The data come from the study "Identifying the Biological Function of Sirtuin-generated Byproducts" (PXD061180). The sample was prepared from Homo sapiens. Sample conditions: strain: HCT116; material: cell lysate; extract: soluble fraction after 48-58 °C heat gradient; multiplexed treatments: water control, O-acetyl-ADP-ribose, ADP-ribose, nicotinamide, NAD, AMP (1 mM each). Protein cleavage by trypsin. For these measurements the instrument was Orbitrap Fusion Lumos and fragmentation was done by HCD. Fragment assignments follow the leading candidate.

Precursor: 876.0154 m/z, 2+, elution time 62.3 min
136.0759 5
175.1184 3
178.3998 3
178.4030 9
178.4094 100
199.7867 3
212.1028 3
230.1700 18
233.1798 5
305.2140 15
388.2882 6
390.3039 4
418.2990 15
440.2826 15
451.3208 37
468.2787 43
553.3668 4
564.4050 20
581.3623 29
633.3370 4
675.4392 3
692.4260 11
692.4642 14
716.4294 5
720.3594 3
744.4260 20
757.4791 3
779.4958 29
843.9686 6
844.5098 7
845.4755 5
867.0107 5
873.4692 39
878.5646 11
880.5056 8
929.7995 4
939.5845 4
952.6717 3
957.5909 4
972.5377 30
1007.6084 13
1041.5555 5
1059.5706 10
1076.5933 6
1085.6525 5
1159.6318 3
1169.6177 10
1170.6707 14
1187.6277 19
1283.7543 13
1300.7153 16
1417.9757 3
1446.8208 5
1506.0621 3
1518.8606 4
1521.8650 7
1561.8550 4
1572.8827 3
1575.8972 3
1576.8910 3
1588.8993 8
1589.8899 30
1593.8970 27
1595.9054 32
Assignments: y1 451.3208, y2 564.4050, y3 692.4642, y4 779.4958, y5 878.5646, y6 1007.6084, y7 1170.6707, y8 1283.7543, b1 468.2787, b2 581.3623, b3 744.4260, b4 873.4692, b5 972.5377, b6 1059.5706, b7 1187.6277, b8 1300.7153, y3-NH3 675.4392, b6-H2O 1041.5555, b7-H2O 1169.6177, a1 440.2826, a2 553.3668, a3 716.4294, a4 845.4755, a7 1159.6318, p-H2O++ 867.0107, imm. Y 136.0759, whole tag 305.2140
Proposed sequence: [+304.2071]-YLYEVSQLK[+304.2071] [0.99]
Share of listed intensity explained: 54%
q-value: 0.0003
Organism: Homo sapiens
Observed mass: 1750.016 Da
Order not fixed by the main ion series: none